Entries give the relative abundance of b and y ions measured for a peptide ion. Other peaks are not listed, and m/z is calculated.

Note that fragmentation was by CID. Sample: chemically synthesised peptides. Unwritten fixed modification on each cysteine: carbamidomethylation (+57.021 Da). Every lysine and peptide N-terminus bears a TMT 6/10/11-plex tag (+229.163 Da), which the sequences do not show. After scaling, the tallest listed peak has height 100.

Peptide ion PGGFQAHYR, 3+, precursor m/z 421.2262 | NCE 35
175.1190 12 "y1"
238.1242 32 "y3^2+"
273.6428 16 "y4^2+"
337.6721 3 "y5^2+"
338.1823 48 "y2"
384.2444 10 "b2"
411.2063 9 "y6^2+"
439.7170 3 "y7^2+"
441.2659 98 "b3"
462.7481 17 "b7^2+"
468.2278 1 "y8^2+"
475.2412 77 "y3"
544.2798 18 "b8^2+"
546.2783 100 "y4"
588.3343 66 "b4"
674.3369 15 "y5"
716.3929 20 "b5"
787.4300 17 "b6"

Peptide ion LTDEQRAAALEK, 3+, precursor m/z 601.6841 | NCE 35
343.2543 5 "b1"
345.2234 1 "y4^2+"
376.2757 11 "y1"
416.2605 1 "y6^2+"
444.3019 4 "b2"
486.7692 8 "b6^2+"
494.3111 3 "y7^2+"
505.3183 15 "y2"
522.2878 6 "b7^2+"
557.8063 17 "b8^2+"
558.3403 100 "y8^2+"
559.3289 61 "b3"
593.3249 7 "b9^2+"
618.4024 10 "y3"
622.8616 69 "y9^2+"
649.8669 4 "b10^2+"
680.3751 5 "y10^2+"
688.3715 34 "b4"
689.4395 23 "y4"
714.3882 12 "b11^2+"
730.8990 19 "y11^2+"
760.4766 8 "y5"
816.4301 7 "b5"
831.5137 10 "y6"
972.5312 1 "b6"

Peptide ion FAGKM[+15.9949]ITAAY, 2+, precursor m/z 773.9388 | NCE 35
377.2386 8 "b1"
448.2757 7 "b2"
505.2972 9 "b3"
561.8409 11 "b6^2+"
612.3647 24 "b7^2+"
647.8833 63 "b8^2+"
683.4019 100 "b9^2+"
685.3225 2 "y6"
862.5551 3 "b4"
1009.5905 2 "b5"
1099.6019 5 "y8"
1122.6746 2 "b6"
1170.6390 4 "y9"

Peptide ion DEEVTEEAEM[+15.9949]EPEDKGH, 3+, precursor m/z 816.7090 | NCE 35
285.6817 8 "y3^2+"
343.1952 6 "y4^2+"
345.1971 4 "b1"
456.2429 66 "y6^2+"
474.2397 8 "b2"
570.3561 19 "y3"
594.2819 17 "y8^2+"
603.2823 11 "b3"
658.8032 11 "y9^2+"
685.3831 19 "y4"
694.3217 19 "y10^2+"
702.3508 38 "b4"
758.8430 8 "y11^2+"
803.3984 25 "b5"
911.4784 100 "y6"
923.4224 6 "y14^2+"
932.4410 28 "b6"
987.9436 8 "y15^2+"
1040.5210 19 "y7"
1052.4650 2 "y16^2+"
1061.4836 49 "b7"
1118.5144 26 "b15^2+"
1132.5208 26 "b8"
1147.0251 42 "b16^2+"
1187.5564 6 "y8"
1261.5634 36 "b9"
1408.5988 6 "b10"
1537.6414 21 "b11"
1878.7637 4 "b14"

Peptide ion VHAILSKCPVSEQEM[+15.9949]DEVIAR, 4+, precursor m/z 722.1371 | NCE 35
233.6524 3 "b2^2+"
246.1561 8 "y2"
269.1710 4 "b3^2+"
325.7130 13 "b4^2+"
329.2386 3 "b1"
359.2401 17 "y3"
382.2550 10 "b5^2+"
403.2691 7 "b7^3+"
425.2104 3 "y7^2+"
425.7710 13 "b6^2+"
456.6126 26 "b8^3+"
458.3085 16 "y4"
466.2975 9 "b2"
489.7317 7 "y8^2+"
521.9864 15 "b10^3+"
537.3347 15 "b3"
550.9970 14 "b11^3+"
553.7610 7 "y9^2+"
587.3511 11 "y5"
594.0112 16 "b12^3+"
604.4000 47 "b7^2+"
618.2823 4 "y10^2+"
636.6974 23 "b13^3+"
650.4187 14 "b4"
661.7983 7 "y11^2+"
679.7116 67 "b14^3+"
684.4153 47 "b8^2+"
702.3781 33 "y6"
708.3485 8 "y16^3+"
711.3325 3 "y12^2+"
728.7234 4 "b15^3+"
732.9417 2 "b9^2+"
746.0432 9 "y17^3+"
759.8589 14 "y13^2+"
763.5027 6 "b5"
767.0657 23 "b16^3+"
782.4759 60 "b10^2+"
783.7379 14 "y18^3+"
807.4169 3 "y19^3+"
810.0800 37 "b17^3+"
825.9919 19 "b11^2+"
839.8742 8 "y14^2+"
843.1027 100 "b18^3+"
849.4135 27 "y7"
850.5348 13 "b6"
853.1033 2 "y20^3+"
880.7974 29 "b19^3+"
890.5132 35 "b12^2+"
904.4764 14 "b20^3+"
954.5425 21 "b13^2+"
978.4561 23 "y8"
1018.5031 12 "y15^2+"
1062.0192 15 "y16^2+"
1092.5815 2 "b15^2+"
1106.5146 8 "y9"
1118.5612 13 "y17^2+"
1235.5573 3 "y10"
1322.5892 11 "y11"
1518.7104 2 "y13"

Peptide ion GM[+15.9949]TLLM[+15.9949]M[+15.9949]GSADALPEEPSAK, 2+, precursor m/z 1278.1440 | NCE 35
376.2757 4 "y1"
447.3128 2 "y2"
631.3976 37 "y4"
648.3588 4 "b4"
760.4402 9 "y5"
761.4429 6 "b5"
908.4783 2 "b6"
986.5356 100 "y7"
1099.6196 13 "y8"
1170.6567 39 "y9"
1199.5671 2 "b9"
1285.6837 4 "y10"
1356.7208 4 "y11"
1385.6312 11 "b11"
1443.7528 2 "y12"
1456.6683 6 "b12"
1500.7743 6 "y13"
1569.7524 26 "b13"
1647.8097 2 "y14"
1795.8478 4 "b15"
1924.8904 7 "b16"

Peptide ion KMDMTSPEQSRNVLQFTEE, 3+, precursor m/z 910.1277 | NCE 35
359.7379 4 "b2^2+"
417.2514 42 "b3^2+"
525.2191 4 "y4"
533.2955 8 "b5^2+"
568.2908 4 "y9^2+"
576.8115 12 "b6^2+"
587.4281 8 "b1"
689.8592 8 "b8^2+"
718.4686 4 "b2"
740.3574 4 "y12^2+"
788.8837 8 "y13^2+"
797.4045 8 "b10^2+"
833.4955 8 "b3"
865.4302 12 "y7"
875.4550 17 "b11^2+"
932.4765 12 "b12^2+"
982.0107 42 "b13^2+"
1005.9573 75 "y17^2+"
1038.5527 71 "b14^2+"
1071.4775 4 "y18^2+"
1102.5820 100 "b15^2+"
1152.6157 4 "b6"
1176.1162 58 "b16^2+"
1222.6062 4 "y10"
1226.6400 17 "b17^2+"
1249.6685 4 "b7"
1291.1614 12 "b18^2+"
1576.7601 8 "y13"
1895.8804 4 "y16"

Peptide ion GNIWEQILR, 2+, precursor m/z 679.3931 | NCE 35
287.1917 8 "b1"
288.2030 6 "y2"
401.2871 43 "y3"
514.3187 70 "b3"
529.3456 92 "y4"
658.3882 24 "y5"
700.3979 58 "b4"
829.4406 100 "b5"
844.4676 46 "y6"
957.5516 99 "y7"
1070.5833 57 "b7"
1071.5946 50 "y8"
1183.6672 42 "b8"

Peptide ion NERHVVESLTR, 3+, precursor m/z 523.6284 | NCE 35
175.1190 28 "y1"
276.1666 11 "y2"
315.1821 61 "b3^2+"
344.2131 20 "b1"
352.7005 15 "y6^2+"
383.7115 16 "b4^2+"
389.2507 7 "y3"
402.2347 5 "y7^2+"
433.2457 33 "b5^2+"
470.7642 30 "y8^2+"
473.2557 61 "b2"
476.2827 71 "y4"
482.7799 36 "b6^2+"
547.3012 64 "b7^2+"
548.8147 79 "y9^2+"
590.8173 72 "b8^2+"
605.3253 48 "y5"
613.3360 20 "y10^2+"
629.3568 36 "b3"
647.3593 74 "b9^2+"
697.8831 64 "b10^2+"
704.3937 100 "y6"
766.4158 5 "b4"
803.4622 43 "y7"
865.4842 2 "b5"
940.5211 43 "y8"

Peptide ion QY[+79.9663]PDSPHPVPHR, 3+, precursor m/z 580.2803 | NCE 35
175.1190 10 "y1"
254.6532 2 "y4^2+"
303.1795 9 "y5^2+"
312.1779 1 "y2"
358.2288 3 "b1"
371.7090 81 "y6^2+"
409.2306 30 "y3"
420.2354 15 "y7^2+"
463.7514 28 "y8^2+"
508.2990 10 "y4"
521.2649 6 "y9^2+"
567.7446 61 "b7^2+"
569.7913 5 "y10^2+"
601.2584 16 "b2"
605.3518 100 "y5"
616.2709 4 "b8^2+"
665.8052 18 "b9^2+"
691.3061 4 "y11^2+"
698.3112 7 "b3"
714.3315 8 "b10^2+"
742.4107 14 "y6"
782.8610 42 "b11^2+"
813.3381 84 "b4"
839.4635 3 "y7"
900.3702 11 "b5"
926.4955 1 "y8"
997.4230 4 "b6"
1134.4818 2 "b7"

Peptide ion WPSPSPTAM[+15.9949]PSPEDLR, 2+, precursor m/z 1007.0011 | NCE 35
288.2030 29 "y2"
416.2495 86 "b1"
600.3343 29 "b3"
784.4191 14 "b5"
799.3799 29 "y15^2+"
813.4101 43 "y7"
960.4455 29 "y8"
1053.5566 14 "b8"
1200.5920 29 "b9"
1229.5830 14 "y11"
1413.6678 14 "y13"
1597.7527 100 "y15"
1725.7992 43 "b14"

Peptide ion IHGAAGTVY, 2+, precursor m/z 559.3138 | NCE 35
182.0812 3 "y1"
281.1496 9 "y2"
304.6895 6 "b4^2+"
340.2081 9 "b5^2+"
368.7188 14 "b6^2+"
419.2426 100 "b7^2+"
439.2187 6 "y4"
468.7769 77 "b8^2+"
480.3132 11 "b2"
510.2558 6 "y5"
537.3347 43 "b3"
608.3718 14 "b4"
679.4089 14 "b5"
736.4304 6 "b6"
837.4780 17 "b7"
936.5464 3 "b8"

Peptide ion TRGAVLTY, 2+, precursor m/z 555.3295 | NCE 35
182.0812 11 "y1"
283.1288 21 "y2"
308.1924 7 "b4^2+"
331.2179 1 "b1"
357.7266 12 "b5^2+"
390.2242 1 "y7^2+"
396.2129 1 "y3"
414.2687 28 "b6^2+"
464.7925 100 "b7^2+"
487.3190 5 "b2"
495.2813 4 "y4"
544.3405 3 "b3"
566.3184 4 "y5"
615.3776 3 "b4"
714.4460 14 "b5"
779.4410 2 "y7"
827.5300 31 "b6"
928.5778 11 "b7"